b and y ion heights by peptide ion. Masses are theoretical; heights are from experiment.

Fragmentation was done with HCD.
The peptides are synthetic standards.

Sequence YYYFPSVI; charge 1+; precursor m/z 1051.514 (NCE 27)
231.170 12 y2
318.202 4 y3
327.134 72 b2
415.255 100 y4
490.197 57 b3
562.324 27 y5
637.266 6 b4
734.318 2 b5
821.350 2 b6
920.419 3 b7

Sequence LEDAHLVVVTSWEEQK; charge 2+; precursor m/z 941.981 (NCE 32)
147.113 18 y1
243.134 11 b2
275.171 24 y2
358.161 19 b3
404.214 20 y3
429.198 6 b4
533.257 27 y4
566.257 95 b5
679.341 100 b6
719.336 21 y5
727.886 16 y12++
763.404 3 y13++
778.409 73 b7
806.368 31 y6
820.918 6 y14++
877.478 51 b8
907.416 42 y7
976.546 33 b9
1006.484 45 y8
1077.594 7 b10
1105.552 62 y9
1164.626 4 b11
1204.621 70 y10
1317.705 43 y11
1350.705 5 b12
1454.764 8 y12
1479.748 6 b13
1608.790 5 b14
1640.828 3 y14

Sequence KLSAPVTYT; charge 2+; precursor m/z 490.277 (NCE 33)
120.066 100 y1
242.186 9 b2
249.158 6 b5++
283.129 79 y2
298.692 1 b6++
329.218 5 b3
349.216 8 b7++
384.177 4 y3
400.255 44 b4
430.747 1 b8++
497.308 17 b5
580.298 4 y5
596.377 54 b6
697.424 86 b7
860.488 17 b8

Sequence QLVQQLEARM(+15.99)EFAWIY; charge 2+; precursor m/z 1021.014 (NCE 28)
182.081 10 y1
242.150 100 b2
295.165 62 y2
341.218 80 b3
469.277 27 b4
481.245 19 y3
597.336 12 b5
601.787 13 y9++
671.843 67 b11++
710.420 14 b6
745.377 55 b12++
780.896 86 b13++
873.935 23 b14++
930.477 12 b15++
1066.600 13 b9
1131.529 10 y8
1202.566 19 y9
1331.609 22 y10
1342.678 24 b11
1444.693 17 y11
1489.747 18 b12
1560.784 72 b13
1572.752 10 y12
1700.810 10 y13
1746.863 11 b14
1799.879 8 y14

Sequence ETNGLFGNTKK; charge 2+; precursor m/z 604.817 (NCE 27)
147.113 23 y1
231.098 14 b2
275.208 7 y2
345.140 3 b3
376.255 5 y3
402.162 8 b4
404.240 2 y7++
432.751 6 y8++
489.772 35 y9++
515.246 6 b5
540.296 26 y10++
547.320 53 y5
694.388 100 y6
719.336 2 b7
807.472 16 y7
833.379 2 b8
864.494 33 y8
978.537 41 y9
1062.521 4 b10

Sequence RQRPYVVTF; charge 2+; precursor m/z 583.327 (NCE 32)
166.086 59 y1
267.134 100 y2
285.167 7 b2
351.196 17 b5++
400.730 30 b6++
441.268 41 b3
450.264 75 b7++
500.788 72 b8++
725.387 20 y6
800.453 6 b6
899.521 10 b7
1009.547 24 y8

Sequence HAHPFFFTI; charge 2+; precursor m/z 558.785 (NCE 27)
132.102 25 y1
209.103 19 b2
233.150 92 y2
295.645 37 b5++
346.162 46 b3
369.180 100 b6++
380.218 8 y3
442.714 48 b7++
443.215 23 b4
493.238 36 b8++
527.286 7 y4
590.283 51 b5
737.352 83 b6
771.408 7 y6
884.420 78 b7
985.468 17 b8

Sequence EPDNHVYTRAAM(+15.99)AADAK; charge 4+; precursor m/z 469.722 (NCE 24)
147.113 8 y1
202.611 2 y4++
218.150 46 y2
238.129 2 y5++
311.647 1 y6++
333.177 17 y3
395.529 5 y11+++
404.214 12 y4
428.552 2 y12+++
474.238 21 y13+++
475.251 22 y5
511.258 43 y10++
512.253 53 y14+++
550.595 100 y15+++
582.946 9 y16+++
592.790 50 y11++
622.286 1 y6
642.324 7 y12++
692.300 25 b6
693.324 9 y7
764.361 3 y8